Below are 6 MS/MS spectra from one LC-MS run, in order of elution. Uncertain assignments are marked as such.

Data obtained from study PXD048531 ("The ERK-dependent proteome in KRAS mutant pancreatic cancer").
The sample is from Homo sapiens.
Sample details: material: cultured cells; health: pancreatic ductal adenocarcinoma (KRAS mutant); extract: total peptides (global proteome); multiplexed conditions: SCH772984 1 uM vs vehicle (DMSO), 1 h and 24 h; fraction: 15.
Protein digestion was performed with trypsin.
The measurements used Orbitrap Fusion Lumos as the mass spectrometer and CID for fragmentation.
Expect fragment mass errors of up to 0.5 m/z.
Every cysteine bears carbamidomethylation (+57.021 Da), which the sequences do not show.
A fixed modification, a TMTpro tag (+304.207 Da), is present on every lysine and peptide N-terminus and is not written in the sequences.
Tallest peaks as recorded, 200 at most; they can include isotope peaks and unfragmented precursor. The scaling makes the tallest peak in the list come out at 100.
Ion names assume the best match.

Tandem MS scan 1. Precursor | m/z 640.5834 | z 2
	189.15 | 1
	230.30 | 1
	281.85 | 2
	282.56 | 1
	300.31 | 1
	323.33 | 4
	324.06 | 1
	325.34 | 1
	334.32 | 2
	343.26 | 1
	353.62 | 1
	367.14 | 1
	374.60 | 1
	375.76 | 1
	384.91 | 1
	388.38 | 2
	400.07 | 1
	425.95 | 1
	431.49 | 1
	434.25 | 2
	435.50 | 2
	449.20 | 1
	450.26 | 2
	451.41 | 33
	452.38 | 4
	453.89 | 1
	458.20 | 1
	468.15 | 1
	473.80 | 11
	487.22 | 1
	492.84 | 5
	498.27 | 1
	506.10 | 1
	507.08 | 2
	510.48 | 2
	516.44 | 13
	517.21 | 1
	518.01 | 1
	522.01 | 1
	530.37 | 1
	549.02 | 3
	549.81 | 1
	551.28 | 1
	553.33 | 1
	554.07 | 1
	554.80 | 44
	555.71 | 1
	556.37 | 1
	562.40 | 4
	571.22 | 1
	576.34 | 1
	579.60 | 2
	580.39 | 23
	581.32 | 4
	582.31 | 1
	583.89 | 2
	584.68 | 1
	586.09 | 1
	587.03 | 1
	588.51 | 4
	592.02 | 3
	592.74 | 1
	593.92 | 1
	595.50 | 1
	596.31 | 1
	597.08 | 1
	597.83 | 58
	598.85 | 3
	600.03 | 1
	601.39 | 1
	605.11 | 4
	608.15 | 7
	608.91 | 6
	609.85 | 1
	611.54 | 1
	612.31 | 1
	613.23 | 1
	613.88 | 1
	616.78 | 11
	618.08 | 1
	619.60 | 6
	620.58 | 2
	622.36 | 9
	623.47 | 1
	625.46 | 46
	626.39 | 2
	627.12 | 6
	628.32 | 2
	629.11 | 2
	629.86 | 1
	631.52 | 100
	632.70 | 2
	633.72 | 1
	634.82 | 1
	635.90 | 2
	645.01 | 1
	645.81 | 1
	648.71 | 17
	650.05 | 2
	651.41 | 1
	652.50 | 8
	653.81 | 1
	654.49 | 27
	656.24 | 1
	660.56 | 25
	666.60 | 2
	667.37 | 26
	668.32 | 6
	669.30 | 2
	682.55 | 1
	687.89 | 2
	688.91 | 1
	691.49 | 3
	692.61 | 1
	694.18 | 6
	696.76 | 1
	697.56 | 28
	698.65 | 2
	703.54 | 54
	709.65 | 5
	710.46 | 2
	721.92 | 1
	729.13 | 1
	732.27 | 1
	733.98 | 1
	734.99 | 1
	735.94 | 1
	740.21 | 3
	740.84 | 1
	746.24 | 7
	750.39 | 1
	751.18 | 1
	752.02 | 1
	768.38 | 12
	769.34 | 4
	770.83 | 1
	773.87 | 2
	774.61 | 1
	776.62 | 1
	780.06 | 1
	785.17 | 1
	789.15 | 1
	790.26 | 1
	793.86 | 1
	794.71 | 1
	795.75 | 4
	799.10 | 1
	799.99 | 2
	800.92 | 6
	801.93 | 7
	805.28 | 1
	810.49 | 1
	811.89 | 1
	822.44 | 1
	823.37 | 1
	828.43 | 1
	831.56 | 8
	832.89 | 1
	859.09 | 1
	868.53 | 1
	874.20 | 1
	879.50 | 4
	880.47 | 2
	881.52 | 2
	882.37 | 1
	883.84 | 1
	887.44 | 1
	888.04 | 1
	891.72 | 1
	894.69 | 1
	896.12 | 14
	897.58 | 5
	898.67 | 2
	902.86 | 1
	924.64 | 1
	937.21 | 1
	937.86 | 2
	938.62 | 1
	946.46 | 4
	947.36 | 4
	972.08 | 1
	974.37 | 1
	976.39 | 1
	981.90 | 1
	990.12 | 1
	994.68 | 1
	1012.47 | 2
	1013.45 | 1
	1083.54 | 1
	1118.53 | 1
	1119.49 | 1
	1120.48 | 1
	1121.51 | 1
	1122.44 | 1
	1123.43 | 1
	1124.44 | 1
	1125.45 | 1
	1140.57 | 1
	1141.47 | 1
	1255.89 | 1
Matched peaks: none
First choice: no reliable match

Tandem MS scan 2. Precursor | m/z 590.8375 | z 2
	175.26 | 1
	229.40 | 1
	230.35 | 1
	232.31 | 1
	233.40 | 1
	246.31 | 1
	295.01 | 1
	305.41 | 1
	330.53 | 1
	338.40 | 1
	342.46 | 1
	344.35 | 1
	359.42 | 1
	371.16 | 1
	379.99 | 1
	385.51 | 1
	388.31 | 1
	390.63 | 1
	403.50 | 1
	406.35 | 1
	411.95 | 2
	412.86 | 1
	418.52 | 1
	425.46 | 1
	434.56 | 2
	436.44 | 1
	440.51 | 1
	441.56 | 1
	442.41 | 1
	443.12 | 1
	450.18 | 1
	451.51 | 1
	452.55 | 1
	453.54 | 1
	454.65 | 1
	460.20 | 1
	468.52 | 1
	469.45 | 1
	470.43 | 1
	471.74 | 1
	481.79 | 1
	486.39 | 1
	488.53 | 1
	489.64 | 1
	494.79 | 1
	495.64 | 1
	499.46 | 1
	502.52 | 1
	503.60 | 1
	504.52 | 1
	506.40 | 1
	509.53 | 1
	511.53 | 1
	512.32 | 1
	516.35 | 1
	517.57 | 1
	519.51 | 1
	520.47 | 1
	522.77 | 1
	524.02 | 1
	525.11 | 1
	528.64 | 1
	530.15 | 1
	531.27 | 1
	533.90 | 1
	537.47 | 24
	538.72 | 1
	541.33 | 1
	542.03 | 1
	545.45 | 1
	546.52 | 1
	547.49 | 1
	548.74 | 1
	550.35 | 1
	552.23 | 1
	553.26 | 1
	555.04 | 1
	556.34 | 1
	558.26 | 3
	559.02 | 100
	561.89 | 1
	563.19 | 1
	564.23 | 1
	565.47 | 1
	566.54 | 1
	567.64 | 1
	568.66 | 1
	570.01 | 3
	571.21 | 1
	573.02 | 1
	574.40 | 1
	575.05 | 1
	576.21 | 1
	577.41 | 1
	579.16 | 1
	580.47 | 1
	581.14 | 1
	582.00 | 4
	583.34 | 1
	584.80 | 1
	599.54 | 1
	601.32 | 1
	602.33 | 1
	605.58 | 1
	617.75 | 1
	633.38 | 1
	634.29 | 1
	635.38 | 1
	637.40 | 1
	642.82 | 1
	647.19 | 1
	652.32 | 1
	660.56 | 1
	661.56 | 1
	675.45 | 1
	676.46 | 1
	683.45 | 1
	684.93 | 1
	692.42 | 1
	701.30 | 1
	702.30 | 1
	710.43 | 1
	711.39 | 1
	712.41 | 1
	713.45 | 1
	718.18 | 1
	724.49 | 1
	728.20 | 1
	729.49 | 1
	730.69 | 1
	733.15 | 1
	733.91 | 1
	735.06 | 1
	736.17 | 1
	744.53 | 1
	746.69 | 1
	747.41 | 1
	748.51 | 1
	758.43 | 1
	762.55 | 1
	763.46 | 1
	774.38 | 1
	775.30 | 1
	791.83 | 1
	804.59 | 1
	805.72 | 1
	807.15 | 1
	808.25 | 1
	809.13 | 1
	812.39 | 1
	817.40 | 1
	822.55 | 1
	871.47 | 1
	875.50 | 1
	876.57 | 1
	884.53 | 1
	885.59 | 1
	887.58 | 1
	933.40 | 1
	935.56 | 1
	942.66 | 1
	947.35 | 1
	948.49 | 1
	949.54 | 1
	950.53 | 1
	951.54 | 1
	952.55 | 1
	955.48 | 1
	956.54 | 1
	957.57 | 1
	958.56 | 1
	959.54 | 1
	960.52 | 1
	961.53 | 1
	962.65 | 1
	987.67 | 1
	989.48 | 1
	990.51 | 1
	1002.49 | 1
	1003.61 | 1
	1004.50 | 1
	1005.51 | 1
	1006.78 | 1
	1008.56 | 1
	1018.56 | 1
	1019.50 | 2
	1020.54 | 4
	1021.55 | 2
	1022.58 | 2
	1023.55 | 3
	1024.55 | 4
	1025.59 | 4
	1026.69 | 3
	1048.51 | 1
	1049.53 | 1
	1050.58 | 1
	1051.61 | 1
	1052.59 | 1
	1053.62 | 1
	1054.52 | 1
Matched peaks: 582.00 is precursor-H2O^2
First choice: EIQM[Oxidation]LAR (prob. 0.40)

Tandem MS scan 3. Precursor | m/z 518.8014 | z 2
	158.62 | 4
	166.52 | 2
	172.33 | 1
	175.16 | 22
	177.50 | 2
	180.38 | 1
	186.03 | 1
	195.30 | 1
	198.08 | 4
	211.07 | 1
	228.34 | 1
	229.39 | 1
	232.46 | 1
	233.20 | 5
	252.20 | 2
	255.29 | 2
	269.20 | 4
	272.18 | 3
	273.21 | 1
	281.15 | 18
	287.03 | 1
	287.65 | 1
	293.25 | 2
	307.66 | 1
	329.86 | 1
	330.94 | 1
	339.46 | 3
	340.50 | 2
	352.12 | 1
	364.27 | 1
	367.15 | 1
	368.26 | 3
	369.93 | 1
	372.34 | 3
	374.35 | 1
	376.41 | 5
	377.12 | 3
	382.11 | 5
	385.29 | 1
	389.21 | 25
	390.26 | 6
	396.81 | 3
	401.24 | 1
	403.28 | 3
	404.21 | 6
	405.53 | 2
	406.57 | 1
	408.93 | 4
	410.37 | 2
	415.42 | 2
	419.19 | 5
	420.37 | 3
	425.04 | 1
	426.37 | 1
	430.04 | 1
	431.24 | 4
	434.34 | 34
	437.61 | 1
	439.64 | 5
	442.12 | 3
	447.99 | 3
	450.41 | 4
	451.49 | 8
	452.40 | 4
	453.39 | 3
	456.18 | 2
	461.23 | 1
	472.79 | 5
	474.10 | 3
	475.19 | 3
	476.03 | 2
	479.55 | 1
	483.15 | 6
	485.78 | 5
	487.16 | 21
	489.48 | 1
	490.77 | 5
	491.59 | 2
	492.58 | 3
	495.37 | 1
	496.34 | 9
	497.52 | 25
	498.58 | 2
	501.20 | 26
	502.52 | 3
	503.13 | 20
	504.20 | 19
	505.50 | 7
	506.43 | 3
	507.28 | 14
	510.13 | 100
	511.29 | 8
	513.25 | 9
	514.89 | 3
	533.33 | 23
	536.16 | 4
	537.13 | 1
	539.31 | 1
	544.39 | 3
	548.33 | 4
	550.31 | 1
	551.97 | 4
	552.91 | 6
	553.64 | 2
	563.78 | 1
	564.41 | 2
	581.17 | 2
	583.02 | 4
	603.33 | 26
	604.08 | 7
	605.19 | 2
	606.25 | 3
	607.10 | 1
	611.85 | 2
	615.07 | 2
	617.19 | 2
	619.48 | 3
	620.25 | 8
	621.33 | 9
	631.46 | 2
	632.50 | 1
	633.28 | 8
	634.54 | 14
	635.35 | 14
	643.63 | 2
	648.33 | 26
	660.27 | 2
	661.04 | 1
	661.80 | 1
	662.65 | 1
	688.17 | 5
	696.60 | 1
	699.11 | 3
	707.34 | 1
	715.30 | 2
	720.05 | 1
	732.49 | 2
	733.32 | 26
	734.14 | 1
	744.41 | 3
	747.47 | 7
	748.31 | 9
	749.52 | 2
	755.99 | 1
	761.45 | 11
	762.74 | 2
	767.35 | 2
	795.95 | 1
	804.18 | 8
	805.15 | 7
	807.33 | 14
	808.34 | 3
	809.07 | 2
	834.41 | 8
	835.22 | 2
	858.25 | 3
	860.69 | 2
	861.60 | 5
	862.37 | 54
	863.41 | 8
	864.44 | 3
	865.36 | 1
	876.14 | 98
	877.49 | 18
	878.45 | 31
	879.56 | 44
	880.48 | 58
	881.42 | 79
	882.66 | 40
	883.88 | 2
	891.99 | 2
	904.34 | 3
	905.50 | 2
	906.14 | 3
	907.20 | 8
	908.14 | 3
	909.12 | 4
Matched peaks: none
First choice: not identified

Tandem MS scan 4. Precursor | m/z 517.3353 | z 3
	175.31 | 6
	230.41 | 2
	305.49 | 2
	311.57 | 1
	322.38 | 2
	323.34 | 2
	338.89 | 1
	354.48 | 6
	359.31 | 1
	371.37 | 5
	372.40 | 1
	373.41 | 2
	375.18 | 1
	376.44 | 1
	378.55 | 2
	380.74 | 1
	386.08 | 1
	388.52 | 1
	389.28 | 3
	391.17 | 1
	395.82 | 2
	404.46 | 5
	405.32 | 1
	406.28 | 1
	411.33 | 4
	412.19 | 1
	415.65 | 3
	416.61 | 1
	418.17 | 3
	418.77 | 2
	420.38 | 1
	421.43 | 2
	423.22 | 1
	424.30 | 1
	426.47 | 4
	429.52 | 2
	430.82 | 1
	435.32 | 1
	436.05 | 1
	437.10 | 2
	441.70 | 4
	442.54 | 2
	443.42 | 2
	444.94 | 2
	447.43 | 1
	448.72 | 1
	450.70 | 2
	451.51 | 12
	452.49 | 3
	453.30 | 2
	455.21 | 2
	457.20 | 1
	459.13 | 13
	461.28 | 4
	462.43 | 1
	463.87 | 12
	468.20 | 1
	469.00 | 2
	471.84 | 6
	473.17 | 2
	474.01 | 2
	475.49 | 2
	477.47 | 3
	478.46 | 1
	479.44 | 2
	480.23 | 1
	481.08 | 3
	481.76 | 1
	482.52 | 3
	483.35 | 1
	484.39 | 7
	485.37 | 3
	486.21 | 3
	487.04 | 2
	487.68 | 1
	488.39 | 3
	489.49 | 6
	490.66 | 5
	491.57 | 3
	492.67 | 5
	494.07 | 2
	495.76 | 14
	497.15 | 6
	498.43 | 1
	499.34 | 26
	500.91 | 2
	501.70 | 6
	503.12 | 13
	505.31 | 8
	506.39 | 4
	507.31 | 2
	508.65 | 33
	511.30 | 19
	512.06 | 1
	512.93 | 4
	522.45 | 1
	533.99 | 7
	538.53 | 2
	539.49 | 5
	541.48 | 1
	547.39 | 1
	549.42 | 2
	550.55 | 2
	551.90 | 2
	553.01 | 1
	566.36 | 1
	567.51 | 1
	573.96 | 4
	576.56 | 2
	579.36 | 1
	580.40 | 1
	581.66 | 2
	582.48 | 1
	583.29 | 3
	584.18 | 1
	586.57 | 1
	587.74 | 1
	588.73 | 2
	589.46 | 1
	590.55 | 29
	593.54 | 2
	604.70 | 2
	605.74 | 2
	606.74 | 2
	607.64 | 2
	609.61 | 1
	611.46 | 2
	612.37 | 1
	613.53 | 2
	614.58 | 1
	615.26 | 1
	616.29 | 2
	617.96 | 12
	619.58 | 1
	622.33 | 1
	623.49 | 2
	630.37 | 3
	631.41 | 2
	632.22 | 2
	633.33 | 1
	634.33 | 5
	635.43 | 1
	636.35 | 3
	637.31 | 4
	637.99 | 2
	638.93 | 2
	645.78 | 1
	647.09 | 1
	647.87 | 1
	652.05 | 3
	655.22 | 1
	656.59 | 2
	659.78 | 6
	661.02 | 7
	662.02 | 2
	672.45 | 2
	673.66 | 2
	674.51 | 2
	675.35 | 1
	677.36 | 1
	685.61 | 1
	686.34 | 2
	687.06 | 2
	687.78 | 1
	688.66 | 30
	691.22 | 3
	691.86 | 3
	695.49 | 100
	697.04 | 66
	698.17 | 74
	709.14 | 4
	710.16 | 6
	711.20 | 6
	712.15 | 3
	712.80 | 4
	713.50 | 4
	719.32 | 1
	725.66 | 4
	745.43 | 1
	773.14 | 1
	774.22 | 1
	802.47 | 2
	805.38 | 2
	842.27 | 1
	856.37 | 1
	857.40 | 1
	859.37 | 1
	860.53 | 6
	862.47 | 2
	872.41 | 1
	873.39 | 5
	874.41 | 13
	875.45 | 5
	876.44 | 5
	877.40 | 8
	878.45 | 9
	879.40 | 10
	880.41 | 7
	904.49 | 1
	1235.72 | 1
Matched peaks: 688.66 is b7^2, 590.55 is b5^2, 511.30 is precursor-H2O^3, 459.13 is y5^2, 505.31 is b2, 484.39 is y4, 175.31 is y1, 634.33 is b3, 371.37 is y3, 404.46 is b1, 573.96 is y7^2, 485.37 is y4+i, 477.47 is a2, 405.32 is b1+i, 635.43 is b3+i, 372.40 is y3+i
First choice: VTEKIPVR (prob. 0.65)

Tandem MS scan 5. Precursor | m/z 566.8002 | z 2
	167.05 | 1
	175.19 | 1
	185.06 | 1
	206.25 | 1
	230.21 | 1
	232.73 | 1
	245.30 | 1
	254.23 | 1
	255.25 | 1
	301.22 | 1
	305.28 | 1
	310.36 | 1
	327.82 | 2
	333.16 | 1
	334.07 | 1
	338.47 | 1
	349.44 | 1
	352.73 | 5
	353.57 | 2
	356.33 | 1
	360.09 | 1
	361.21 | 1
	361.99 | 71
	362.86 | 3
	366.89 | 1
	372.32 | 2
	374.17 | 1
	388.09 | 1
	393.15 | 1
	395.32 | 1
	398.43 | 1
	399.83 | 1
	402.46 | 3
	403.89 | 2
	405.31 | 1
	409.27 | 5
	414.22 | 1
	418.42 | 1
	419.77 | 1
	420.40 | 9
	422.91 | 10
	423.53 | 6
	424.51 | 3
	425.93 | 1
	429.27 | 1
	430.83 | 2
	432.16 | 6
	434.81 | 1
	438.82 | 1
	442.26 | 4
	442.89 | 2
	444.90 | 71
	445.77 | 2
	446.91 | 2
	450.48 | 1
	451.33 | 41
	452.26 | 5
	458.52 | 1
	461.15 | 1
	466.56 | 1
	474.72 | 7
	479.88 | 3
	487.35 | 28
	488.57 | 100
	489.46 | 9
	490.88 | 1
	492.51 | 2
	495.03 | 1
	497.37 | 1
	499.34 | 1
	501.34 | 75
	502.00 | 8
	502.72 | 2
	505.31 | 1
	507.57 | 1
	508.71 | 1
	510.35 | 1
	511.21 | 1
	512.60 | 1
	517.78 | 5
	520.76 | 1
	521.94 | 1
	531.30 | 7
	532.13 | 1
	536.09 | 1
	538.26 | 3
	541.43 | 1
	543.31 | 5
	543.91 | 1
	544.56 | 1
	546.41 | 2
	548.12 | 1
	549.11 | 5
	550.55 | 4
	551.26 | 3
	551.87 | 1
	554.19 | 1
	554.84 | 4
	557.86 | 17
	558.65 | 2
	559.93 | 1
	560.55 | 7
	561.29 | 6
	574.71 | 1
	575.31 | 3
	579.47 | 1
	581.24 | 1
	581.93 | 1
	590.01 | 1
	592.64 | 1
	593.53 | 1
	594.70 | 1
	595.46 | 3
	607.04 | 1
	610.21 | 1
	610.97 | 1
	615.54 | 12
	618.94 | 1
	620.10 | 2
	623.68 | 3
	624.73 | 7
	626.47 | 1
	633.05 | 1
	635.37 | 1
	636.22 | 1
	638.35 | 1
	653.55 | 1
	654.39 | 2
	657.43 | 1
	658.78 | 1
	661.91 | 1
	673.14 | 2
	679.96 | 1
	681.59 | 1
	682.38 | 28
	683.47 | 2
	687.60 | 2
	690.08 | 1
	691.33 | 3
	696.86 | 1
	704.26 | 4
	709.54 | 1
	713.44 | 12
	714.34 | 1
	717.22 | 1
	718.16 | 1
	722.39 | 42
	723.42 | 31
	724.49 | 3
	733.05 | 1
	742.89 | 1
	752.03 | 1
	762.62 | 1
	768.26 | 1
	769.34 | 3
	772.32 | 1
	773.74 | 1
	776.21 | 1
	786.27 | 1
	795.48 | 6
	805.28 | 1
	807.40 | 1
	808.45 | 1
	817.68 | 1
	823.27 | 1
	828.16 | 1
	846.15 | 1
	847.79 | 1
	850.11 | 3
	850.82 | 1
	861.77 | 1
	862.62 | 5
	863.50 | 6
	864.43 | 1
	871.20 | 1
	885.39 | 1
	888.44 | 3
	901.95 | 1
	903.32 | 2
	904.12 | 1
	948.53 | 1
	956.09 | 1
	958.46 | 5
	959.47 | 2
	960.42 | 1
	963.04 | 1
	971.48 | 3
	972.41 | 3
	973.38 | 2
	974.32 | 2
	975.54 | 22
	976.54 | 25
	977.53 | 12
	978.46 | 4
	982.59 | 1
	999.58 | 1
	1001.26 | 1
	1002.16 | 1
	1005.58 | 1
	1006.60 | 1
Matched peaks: none
First choice: not identified

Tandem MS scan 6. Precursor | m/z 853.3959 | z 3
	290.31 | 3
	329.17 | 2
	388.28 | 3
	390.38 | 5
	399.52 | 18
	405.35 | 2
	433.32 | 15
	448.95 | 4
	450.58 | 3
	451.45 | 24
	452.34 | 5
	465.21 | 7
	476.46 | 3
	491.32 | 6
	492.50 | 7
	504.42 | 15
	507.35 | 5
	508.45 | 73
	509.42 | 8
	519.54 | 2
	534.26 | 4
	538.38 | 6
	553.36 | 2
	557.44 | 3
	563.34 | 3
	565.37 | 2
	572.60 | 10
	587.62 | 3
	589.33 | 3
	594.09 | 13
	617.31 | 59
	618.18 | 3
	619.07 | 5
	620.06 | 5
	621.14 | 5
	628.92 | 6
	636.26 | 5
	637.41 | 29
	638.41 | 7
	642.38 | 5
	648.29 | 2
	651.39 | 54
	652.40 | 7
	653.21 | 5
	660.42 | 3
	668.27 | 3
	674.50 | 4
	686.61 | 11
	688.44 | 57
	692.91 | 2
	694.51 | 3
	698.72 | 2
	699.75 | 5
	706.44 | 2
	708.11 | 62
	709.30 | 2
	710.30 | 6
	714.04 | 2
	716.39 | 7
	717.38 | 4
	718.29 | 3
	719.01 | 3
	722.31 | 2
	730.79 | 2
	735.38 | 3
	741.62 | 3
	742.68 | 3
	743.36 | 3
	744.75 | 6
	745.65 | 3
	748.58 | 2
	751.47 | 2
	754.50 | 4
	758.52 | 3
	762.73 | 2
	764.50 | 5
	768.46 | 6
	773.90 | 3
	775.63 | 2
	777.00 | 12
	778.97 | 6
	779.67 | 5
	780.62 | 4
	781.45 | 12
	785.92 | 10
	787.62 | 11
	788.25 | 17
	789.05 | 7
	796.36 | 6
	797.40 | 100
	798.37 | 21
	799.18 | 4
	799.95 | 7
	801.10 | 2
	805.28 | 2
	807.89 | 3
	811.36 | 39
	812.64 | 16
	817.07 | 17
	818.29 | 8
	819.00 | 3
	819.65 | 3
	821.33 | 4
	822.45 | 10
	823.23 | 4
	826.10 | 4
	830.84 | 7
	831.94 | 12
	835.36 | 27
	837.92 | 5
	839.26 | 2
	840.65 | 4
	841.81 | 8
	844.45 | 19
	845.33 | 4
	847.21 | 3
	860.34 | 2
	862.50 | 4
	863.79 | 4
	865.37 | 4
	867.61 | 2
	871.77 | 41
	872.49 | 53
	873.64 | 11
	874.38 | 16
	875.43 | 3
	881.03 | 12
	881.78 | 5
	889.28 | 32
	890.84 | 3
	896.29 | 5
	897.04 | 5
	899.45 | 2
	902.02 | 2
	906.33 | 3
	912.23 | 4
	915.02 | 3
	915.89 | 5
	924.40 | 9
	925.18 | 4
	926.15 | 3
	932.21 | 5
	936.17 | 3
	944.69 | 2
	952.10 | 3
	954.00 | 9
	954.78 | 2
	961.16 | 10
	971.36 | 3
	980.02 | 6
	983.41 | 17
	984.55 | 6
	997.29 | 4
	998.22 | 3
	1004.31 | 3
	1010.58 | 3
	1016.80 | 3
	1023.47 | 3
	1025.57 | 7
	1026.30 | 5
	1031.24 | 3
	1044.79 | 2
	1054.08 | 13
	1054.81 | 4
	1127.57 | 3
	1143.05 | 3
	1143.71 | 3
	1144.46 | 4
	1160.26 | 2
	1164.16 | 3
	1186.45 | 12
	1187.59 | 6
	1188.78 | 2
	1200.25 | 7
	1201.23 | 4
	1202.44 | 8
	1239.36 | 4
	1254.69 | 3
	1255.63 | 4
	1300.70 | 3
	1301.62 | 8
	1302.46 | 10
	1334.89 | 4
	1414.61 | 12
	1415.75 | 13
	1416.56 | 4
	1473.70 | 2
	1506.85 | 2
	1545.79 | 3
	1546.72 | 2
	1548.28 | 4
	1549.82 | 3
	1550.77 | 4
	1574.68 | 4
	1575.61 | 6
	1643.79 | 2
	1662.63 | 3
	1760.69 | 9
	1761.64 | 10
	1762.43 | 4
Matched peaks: none
First choice: unknown